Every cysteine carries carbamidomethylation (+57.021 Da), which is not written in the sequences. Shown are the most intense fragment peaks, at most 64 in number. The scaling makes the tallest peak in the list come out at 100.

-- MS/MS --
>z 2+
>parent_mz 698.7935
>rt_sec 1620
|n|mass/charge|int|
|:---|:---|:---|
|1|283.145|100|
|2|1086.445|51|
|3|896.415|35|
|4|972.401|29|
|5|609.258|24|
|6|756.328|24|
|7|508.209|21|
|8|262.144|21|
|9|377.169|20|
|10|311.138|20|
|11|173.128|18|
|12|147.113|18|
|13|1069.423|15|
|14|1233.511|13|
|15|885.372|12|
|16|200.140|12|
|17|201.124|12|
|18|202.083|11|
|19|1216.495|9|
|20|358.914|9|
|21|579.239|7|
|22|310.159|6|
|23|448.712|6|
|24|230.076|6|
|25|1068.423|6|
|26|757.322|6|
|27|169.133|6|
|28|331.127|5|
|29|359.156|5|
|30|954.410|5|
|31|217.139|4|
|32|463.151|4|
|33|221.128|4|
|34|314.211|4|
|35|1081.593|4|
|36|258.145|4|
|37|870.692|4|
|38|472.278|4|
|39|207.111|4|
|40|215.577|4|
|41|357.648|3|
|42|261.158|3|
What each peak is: [(147.11, "y1+"), (262.14, "y2+"), (377.17, "y3+"), (508.21, "y4+"), (609.26, "y5+"), (756.33, "y6+"), (885.37, "y7+"), (972.40, "y8+"), (1086.45, "y9+"), (1233.51, "y10+"), (311.14, "b2+"), (359.16, "y3-H2O+"), (1068.42, "y9-H2O+"), (1069.42, "y9-NH3+"), (1216.50, "y10-NH3+"), (283.15, "a2+"), (202.08, "NS internal"), (331.13, "NSE internal"), (463.15, "TMDD internal")]
Best hit: YFNSEFTMDDK
Match probability: 0.99
Chemical formula: C62H85N13O22S; Intensity explained: 71%; Measured neutral mass: 1395.572 Da

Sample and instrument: Sample details: organism: Plasmodium falciparum; strain: NF54; extract: streptavidin pull-down of biotinylated proteins; method: nanoLC-MS/MS Orbitrap Exploris 480 DDA positive mode. Digestion enzyme: trypsin. The technique used to fragment the peptides was HCD.